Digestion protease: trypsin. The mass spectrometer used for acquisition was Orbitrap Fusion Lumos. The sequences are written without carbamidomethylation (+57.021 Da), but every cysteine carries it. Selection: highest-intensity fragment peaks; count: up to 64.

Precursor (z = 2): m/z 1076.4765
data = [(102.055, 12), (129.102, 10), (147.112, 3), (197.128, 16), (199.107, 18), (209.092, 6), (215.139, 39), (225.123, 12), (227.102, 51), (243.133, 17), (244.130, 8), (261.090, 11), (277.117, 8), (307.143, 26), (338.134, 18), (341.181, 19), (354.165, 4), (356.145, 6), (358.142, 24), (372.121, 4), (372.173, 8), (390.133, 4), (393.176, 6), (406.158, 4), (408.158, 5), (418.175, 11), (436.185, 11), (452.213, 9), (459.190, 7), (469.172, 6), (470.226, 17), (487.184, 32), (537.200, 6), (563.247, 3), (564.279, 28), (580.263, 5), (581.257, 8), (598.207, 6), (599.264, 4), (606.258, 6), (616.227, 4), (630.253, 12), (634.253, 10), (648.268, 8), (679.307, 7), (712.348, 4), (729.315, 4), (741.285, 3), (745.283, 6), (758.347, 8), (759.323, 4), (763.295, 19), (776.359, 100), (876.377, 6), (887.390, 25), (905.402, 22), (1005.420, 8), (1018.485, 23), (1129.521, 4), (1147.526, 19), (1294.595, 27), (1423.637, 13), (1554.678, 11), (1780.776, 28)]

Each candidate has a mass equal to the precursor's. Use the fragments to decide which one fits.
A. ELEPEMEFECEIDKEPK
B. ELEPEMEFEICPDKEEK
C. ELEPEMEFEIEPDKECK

ELEPEMEFEIEPDKECK (C). Number of matched b and y ions: 11 for A, 12 for B and 17 for C.

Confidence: very high
Peak annotations:
| m/z | ion |
|---|---|
| 147.112 | y1 +K |
| 307.143 | y2 +C |
| 436.185 | y3 +E |
| 564.279 | y4 +K |
| 679.307 | y5 +D |
| 776.359 | y6 +P |
| 905.402 | y7 +E |
| 1018.485 | y8 +I |
| 1147.526 | y9 +E |
| 1294.595 | y10 +F |
| 1423.637 | y11 +E |
| 1554.678 | y12 +M |
| 1780.776 | y14 +PE |
| 243.133 | b2 +EL |
| 372.173 | b3 +E |
| 729.315 | b6 +PEM |
| 1005.420 | b8 +EF |
| 129.102 | y1-H2O |
| 418.175 | y3-H2O |
| 758.347 | y6-H2O |
| 887.390 | y7-H2O |
| 1129.521 | y9-H2O |
| 225.123 | b2-H2O |
| 354.165 | b3-H2O |
| 580.263 | b5-H2O |
| 102.055 | a1 |
| 215.139 | a2 |
| 199.107 | internal-EP-CO |
| 209.092 | internal-EP-H2O |
| 227.102 | internal-EP |
| 244.130 | internal-DK |
| 261.090 | internal-EM |
| 277.117 | internal-EF |
| 338.134 | internal-EPE-H2O |
| 341.181 | internal-PDK |
| 356.145 | internal-EPE |
| 358.142 | internal-PEM |
| 372.121 | internal-EME-H2O |
| 390.133 | internal-EME |
| 406.158 | internal-EFE |
| 408.158 | internal-MEF |
| 470.226 | internal-EPDK |
| 487.184 | internal-EPEM |
| 537.200 | internal-EMEF |
| 630.253 | internal-PDKEC |
| 634.253 | internal-PEMEF |
| 763.295 | internal-PEMEFE |